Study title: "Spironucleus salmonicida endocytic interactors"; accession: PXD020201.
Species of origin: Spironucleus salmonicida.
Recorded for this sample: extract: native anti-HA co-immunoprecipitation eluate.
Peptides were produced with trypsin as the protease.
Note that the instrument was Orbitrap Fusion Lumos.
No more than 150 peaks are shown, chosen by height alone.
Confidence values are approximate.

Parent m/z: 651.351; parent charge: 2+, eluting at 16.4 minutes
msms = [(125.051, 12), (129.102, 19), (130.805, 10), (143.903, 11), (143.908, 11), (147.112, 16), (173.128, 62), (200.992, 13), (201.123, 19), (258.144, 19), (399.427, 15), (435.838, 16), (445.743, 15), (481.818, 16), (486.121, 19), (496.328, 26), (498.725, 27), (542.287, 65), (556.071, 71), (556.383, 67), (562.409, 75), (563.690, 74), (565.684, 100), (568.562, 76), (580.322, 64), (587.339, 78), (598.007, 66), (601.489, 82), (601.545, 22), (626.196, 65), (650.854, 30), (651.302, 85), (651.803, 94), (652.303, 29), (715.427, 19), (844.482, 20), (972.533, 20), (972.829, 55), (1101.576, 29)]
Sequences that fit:
1) SLEQEKPLTEK, near certain
Mods: none
Elemental formula: C56H96N14O21
Calculated mass: 1300.6874 Da
Cleavages seen: 6 of 10
Protein: Cilia- and flagella-associated protein 58 central coiled coil domain-containing protein (SS50377_19225, V6LCU2)
Residues: 342-352
Stretches of unproven order: S1-L2, P7-E10
Peak annotations: 129.102 -> y1-18 | 147.112 -> y1 | 173.128 -> a2 | 201.123 -> b2 | 258.144 -> y2-18 | 542.287 -> y9-18^2 | 587.339 -> y5 | 715.427 -> y6 | 844.482 -> y7 | 972.533 -> y8 | 1101.576 -> y9